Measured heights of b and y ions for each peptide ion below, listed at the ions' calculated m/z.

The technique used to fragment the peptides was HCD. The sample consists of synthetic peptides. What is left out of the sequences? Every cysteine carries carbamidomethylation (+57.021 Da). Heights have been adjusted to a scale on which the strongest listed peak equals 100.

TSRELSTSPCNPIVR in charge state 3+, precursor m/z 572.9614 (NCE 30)
175.1190,12% y1
189.0870,2% b2
242.6657,8% y4(2+)
274.1874,5% y2
337.6770,1% b6(2+)
345.1881,1% b3
379.7025,3% y6(2+)
387.2714,4% y3
428.2289,100% y7(2+)
471.7449,8% y8(2+)
474.2307,4% b4
484.3242,57% y4
587.3148,13% b5
598.3671,43% y5
674.3468,14% b6
758.3978,37% y6
775.3945,20% b7
855.4506,87% y7
862.4265,62% b8
942.4825,6% y8
1119.5099,3% b10
1233.5529,3% b11

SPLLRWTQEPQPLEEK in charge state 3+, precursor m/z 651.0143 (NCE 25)
147.1128,4% y1
185.0921,14% b2
276.1554,9% y2
298.1761,12% b3
308.1711,3% y5(2+)
377.2239,1% b6(2+)
405.1980,1% y3
411.2602,4% b4
420.7267,70% y7(2+)
427.7478,6% b7(2+)
491.7771,17% b8(2+)
518.2820,3% y4
549.2773,3% y9(2+)
556.2984,59% b9(2+)
567.3613,6% b5
604.8248,6% b10(2+)
615.3348,57% y5
668.8541,12% b11(2+)
743.3934,4% y6
753.4406,6% b6
770.8914,16% y12(2+)
773.9225,1% b13(2+)
827.4334,33% y13(2+)
838.4437,3% b14(2+)
840.4462,100% y7
854.4883,10% b7
883.9754,43% y14(2+)
932.5018,3% y15(2+)
969.4888,14% y8
982.5469,14% b8
1097.5474,4% y9
1111.5895,38% b9
1336.7008,1% b11

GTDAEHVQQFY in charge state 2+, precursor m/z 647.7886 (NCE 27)
159.0764,10% b2
182.0812,53% y1
274.1034,4% b3
329.1496,47% y2
345.1405,3% b4
419.6881,5% b8(2+)
457.2082,4% y3
483.7174,24% b9(2+)
557.2516,12% b10(2+)
611.2420,14% b6
710.3104,30% b7
838.3690,48% b8
950.4366,3% y7
966.4276,100% b9
1113.4960,31% b10
1136.5007,7% y9

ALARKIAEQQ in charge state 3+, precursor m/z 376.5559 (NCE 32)
147.0764,79% y1
185.1284,78% b2
256.1656,6% b3
327.2265,15% b6(2+)
362.7451,17% b7(2+)
412.2667,29% b4
427.2664,26% b8(2+)
472.2696,11% y8(2+)
491.2956,72% b9(2+)
528.8116,6% y9(2+)
540.3616,100% b5
653.4457,67% b6
724.4828,35% b7
853.5254,28% b8

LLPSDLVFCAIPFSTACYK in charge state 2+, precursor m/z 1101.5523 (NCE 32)
147.1128,2% y1
227.1754,4% b2
310.1761,2% y2
470.2068,9% y3
526.2871,5% b5
541.2439,6% y4
639.3712,4% b6
642.2916,6% y5
729.3236,11% y6
738.4396,3% b7
876.3920,3% y7
973.4448,100% y8
1086.5288,12% y9
1116.5758,2% b10
1157.5659,11% y10
1317.5966,17% y11
1464.6650,31% y12
1563.7334,7% y13
1975.9292,2% y17

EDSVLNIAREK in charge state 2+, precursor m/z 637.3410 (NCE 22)
147.1128,11% y1
245.0768,7% b2
276.1554,7% y2
332.1089,14% b3
422.2560,7% y7(2+)
431.1772,14% b4
432.2565,11% y3
471.7902,4% y8(2+)
503.2936,32% y4
515.3062,100% y9(2+)
544.2613,11% b5
572.8196,21% y10(2+)
616.3777,14% y5
658.3043,7% b6
730.4206,50% y6
771.3883,7% b7
843.5047,43% y7
942.5731,4% y8
998.5266,7% b9
1029.6051,7% y9
1127.5691,11% b10

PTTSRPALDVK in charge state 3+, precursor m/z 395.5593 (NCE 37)
147.1128,100% y1
199.1077,8% b2
246.1812,66% y2
272.1479,1% b5(2+)
300.1554,2% b3
356.1928,3% b7(2+)
361.2082,3% y3
493.7851,2% y9(2+)
543.2885,3% b5
544.3090,2% y10(2+)
640.3413,24% b6
642.3821,5% y6
711.3784,3% b7
885.5153,3% y8
939.4894,8% b9

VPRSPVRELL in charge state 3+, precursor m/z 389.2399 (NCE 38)
132.1019,23% y1
197.1284,7% b2
245.1860,5% y2
353.2296,5% b3
396.7456,26% b7(2+)
440.2616,8% b4
461.2669,11% b8(2+)
485.2956,6% y8(2+)
530.3297,12% y4
533.8220,100% y9(2+)
537.3143,19% b5
629.3981,7% y5
636.3828,7% b6
726.4509,25% y6
813.4828,40% y7